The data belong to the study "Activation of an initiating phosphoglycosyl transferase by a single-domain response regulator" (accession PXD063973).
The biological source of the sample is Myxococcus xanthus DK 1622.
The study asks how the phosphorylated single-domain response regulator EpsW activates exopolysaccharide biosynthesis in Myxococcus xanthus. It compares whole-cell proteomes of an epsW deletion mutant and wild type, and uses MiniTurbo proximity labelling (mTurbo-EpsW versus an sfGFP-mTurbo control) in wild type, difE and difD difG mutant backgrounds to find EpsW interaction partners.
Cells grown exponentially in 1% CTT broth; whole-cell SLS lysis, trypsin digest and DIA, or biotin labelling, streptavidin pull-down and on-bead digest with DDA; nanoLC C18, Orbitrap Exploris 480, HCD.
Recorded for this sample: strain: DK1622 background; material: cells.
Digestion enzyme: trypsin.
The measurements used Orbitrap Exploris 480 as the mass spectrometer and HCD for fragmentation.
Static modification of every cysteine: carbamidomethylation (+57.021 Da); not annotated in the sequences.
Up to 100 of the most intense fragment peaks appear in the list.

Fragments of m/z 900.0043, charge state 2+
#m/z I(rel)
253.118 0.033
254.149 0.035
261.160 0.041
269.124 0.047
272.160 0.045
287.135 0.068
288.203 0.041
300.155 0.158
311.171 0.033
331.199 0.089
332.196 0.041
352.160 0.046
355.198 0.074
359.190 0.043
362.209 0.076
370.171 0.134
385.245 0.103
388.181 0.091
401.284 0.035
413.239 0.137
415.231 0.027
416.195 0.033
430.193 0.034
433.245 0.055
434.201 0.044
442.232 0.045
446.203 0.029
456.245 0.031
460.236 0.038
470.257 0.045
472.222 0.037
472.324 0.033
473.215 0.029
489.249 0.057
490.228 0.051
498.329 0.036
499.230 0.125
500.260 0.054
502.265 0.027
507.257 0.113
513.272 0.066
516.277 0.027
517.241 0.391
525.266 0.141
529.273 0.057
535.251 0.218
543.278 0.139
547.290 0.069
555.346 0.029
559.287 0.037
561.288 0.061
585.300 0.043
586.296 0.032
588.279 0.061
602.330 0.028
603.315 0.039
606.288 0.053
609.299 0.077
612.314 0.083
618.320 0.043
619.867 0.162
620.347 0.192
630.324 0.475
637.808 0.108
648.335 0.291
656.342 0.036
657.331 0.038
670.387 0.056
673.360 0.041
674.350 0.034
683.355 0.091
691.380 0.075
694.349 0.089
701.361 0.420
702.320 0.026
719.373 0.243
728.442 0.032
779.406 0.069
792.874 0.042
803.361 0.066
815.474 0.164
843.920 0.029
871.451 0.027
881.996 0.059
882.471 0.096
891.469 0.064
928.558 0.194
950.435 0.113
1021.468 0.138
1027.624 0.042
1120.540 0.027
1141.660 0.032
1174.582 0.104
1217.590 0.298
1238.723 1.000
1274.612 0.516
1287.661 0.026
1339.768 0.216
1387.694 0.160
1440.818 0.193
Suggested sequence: STGLTTPNVLSQQALIR, 99%
PTMs: none
Elemental formula: C77H135N23O26
Calculated monoisotopic mass: 1797.9949 Da
Intensity explained: 30%
Bonds covered: 11 of 16
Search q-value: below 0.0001
Protein: Polyketide synthase (MXAN_4527, Q1D3S8)
Taxon: Myxococcus xanthus
Order not fixed by the main ion series: S1-L4, I16-R17
Fragment assignments: y2 288.203, y3 401.284, y4 472.324, y6 728.442, y7 815.474, y8 928.558, y9 1027.624, y10 1141.660, y11 1238.723, y11^2 619.867, y12 1339.768, y12^2 670.387, y13 1440.818, b4 359.190, b5 460.236, b6 561.288, b9 871.451, b5-H2O 442.232, b6-H2O 543.278, a4 331.199, int TGL-H2O 254.149, int TGL 272.160, int TTP 300.155, int PNV 311.171, int LTTP 413.239